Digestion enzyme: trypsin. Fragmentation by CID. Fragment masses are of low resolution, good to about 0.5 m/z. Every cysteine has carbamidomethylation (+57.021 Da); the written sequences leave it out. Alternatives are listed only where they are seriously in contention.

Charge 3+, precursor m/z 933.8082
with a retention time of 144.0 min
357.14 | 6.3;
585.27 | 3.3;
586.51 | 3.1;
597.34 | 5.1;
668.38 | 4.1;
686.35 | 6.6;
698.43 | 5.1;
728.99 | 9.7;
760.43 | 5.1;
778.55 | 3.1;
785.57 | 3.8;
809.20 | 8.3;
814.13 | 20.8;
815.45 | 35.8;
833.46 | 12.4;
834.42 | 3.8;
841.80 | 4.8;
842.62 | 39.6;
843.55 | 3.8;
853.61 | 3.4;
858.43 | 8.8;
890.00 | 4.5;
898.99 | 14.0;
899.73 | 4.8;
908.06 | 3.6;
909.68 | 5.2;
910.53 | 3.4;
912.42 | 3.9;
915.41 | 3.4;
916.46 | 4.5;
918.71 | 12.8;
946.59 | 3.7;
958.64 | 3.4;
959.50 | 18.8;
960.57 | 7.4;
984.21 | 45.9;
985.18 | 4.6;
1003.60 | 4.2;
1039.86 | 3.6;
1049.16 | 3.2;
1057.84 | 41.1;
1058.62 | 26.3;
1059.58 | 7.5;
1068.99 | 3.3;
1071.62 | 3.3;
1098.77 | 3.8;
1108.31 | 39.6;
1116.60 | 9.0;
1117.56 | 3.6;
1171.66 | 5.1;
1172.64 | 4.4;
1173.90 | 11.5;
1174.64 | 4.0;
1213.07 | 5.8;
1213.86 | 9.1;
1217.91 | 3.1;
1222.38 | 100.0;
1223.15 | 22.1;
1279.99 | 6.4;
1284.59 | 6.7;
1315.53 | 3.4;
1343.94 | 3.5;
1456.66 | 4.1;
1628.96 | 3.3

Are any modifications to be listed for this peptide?
Yes. The peptide carries the following: a heavy SILAC label on R27.

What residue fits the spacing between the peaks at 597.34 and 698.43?
gap=101.09; residue=threonine (T); residue mass=101.05

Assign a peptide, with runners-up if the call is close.
* LGADPMTFLGLGGIGDLIVTCTSTHSR(+10.01) (very strong, 99%)

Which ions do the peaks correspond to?
357.14 (b4), 585.27 (b6), 597.34 (y5), 668.38 (b7-H2O), 686.35 (b7), 698.43 (y6), 728.99 (y13++), 785.57 (y14++), 809.20 (y23-H2O+++), 814.13 (y15++), 833.46 (b8), 834.42 (b8 iso1), 842.62 (y16++), 858.43 (y7), 898.99 (y17++), 918.71 (y18-H2O++), 946.59 (b9), 959.50 (y8), 960.57 (y8 iso1), 984.21 (y19++), 1003.60 (b10), 1057.84 (y20++), 1108.31 (y21++), 1116.60 (b11), 1117.56 (b11 iso1), 1171.66 (y10), 1172.64 (y10 iso1), 1173.90 (y22++), 1222.38 (y23++), 1284.59 (y11), 1456.66 (y13), 1628.96 (b17)

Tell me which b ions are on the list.
b4, b6, b7, b8, b9, b10, b11 and b17.